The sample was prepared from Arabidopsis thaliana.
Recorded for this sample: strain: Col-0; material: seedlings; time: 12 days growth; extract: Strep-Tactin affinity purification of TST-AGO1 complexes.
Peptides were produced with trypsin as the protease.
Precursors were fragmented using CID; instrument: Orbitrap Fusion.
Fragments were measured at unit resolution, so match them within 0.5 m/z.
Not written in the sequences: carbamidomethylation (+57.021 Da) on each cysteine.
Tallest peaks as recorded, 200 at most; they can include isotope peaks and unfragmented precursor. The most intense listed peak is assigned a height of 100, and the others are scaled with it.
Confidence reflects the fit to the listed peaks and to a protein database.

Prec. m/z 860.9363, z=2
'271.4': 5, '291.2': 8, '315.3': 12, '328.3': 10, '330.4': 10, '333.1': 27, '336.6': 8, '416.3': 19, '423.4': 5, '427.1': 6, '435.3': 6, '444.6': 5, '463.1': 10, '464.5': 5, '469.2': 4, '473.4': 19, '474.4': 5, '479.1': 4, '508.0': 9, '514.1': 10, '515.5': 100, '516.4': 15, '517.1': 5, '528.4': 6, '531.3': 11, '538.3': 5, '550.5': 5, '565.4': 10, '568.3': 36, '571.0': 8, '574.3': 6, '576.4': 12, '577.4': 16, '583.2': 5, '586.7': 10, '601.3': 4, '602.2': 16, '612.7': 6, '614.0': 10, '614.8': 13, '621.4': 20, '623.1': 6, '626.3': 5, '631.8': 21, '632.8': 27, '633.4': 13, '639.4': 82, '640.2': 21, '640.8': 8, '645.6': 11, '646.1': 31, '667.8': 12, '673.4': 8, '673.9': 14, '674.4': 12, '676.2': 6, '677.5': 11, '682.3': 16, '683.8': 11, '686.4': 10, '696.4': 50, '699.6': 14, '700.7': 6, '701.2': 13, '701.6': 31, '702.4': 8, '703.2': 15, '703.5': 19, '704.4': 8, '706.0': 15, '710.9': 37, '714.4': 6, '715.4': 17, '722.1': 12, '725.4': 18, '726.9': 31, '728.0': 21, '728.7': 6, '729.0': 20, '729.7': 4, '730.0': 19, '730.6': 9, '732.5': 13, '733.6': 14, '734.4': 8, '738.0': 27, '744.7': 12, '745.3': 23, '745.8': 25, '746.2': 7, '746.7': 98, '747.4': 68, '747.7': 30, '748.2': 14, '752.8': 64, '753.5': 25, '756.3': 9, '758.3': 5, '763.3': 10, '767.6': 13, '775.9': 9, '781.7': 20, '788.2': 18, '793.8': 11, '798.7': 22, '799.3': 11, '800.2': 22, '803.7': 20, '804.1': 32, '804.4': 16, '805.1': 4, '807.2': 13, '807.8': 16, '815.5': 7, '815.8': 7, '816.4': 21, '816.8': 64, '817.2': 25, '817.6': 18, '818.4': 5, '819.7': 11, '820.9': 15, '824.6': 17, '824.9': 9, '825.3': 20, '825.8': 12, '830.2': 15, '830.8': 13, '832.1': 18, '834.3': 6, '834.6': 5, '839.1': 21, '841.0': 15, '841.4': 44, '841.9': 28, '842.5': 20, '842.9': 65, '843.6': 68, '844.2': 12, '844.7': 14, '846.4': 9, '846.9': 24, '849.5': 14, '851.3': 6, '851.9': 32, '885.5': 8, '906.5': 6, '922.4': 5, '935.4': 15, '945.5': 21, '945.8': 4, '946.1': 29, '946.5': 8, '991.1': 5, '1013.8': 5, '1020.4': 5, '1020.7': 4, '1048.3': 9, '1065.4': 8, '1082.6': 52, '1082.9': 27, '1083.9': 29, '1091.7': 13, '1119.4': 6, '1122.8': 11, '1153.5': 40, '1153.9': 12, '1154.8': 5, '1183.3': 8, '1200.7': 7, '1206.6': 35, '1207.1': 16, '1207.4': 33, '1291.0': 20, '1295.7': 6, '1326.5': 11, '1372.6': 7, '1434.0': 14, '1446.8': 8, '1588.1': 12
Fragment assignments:
| m/z | ion |
|---|---|
| 416.3 | y3 +KLR |
| 515.5 | y4 +V |
| 701.6 | y6 +AD |
| 816.8 | y7 +D |
| 945.5 | y8 +E |
| 473.4 | y8²⁺ |
| 1082.6 | y9 +H |
| 1153.5 | y10 +A |
| 646.1 | y11²⁺ +H |
| 696.4 | y12²⁺ +T |
| 752.8 | y13²⁺ +L |
| 330.4 | b3 +SEL |
| 568.3 | b5 +TH |
| 639.4 | b6 +A |
| 1020.4 | b9 +HED |
| 1091.7 | b10 +A |
| 1206.6 | b11 +D |
| 621.4 | b6-H2O |
| 758.3 | b7-H2O |
| 851.9 | precursor-H2O²⁺ |
| 516.4 | y4+i |
| 640.2 | b6+i |
| 702.4 | y6+i |
Leading candidate: SELTHAHEDADVKLR
Estimated probability: 0.99
Next best: n/a
Modified residues: none
Formula: C72H117N23O26
Calculated monoisotopic mass: 1719.8540 Da
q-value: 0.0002
Observed mass: 1719.858 Da